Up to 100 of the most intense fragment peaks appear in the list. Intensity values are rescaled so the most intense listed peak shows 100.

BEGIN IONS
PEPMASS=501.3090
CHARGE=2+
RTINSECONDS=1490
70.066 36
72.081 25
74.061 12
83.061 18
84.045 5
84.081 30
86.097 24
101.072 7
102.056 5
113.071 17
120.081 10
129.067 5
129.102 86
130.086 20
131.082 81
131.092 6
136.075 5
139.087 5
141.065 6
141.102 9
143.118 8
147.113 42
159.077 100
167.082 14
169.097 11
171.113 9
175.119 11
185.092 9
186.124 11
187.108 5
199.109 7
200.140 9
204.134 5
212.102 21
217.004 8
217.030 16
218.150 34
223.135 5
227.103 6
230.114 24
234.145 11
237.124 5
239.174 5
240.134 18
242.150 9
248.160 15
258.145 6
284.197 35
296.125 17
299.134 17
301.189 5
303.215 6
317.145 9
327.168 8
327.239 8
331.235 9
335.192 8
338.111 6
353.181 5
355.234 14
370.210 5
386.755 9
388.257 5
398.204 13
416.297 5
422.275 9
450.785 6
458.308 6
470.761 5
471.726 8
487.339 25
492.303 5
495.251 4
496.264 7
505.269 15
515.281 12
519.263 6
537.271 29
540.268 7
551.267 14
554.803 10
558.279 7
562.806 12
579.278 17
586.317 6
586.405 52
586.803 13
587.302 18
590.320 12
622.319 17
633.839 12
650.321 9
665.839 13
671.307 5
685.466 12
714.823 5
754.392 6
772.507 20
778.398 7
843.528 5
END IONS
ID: TGASVVAIRK
How sure: 0.99
Modified residues: none | Theoretical neutral mass: 1000.6029 Da | Share of listed intensity explained: 51% | Bonds covered: 9 of 9 | Observed mass: 1000.603 Da | Residues the ladder does not order: none
Peak annotations:
ion	m/z
b2	159.077
y1-H2O	129.102
a2	131.082
y5	586.405
y1	147.113
VAI internal	284.197
immonium K-NH3	84.081
y4	487.339
immonium V	72.081
immonium L/I	86.097
b3	230.114
b3-H2O	212.102
y7	772.507
y1-NH3	130.086
ASV-H2O internal	240.134
b4-H2O	299.134
b5-H2O	398.204
b6	515.281
a1	74.061
y6	685.466
y7++	386.755
y8++	422.275
b4	317.145
y2	303.215
b2-H2O	141.065
y9++	450.785
b7	586.317
ASV internal	258.145
parent-H2O++	492.303
y3	416.297

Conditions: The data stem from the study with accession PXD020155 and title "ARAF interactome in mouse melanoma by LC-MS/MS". The sample is from Mus musculus. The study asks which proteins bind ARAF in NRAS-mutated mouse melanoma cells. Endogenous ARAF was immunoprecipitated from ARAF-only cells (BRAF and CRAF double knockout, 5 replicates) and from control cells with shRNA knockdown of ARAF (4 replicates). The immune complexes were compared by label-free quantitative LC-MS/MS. Conditions of this sample: strain: NRAS-mutated mouse melanoma cells; material: cultured melanoma cells; medium: HAM F-12 with 10% fetal bovine serum; extract: anti-ARAF immunoprecipitation, on-bead tryptic digest. Digestion protease: trypsin. Instrument used: Q Exactive HF-X. Fragmentation used: HCD.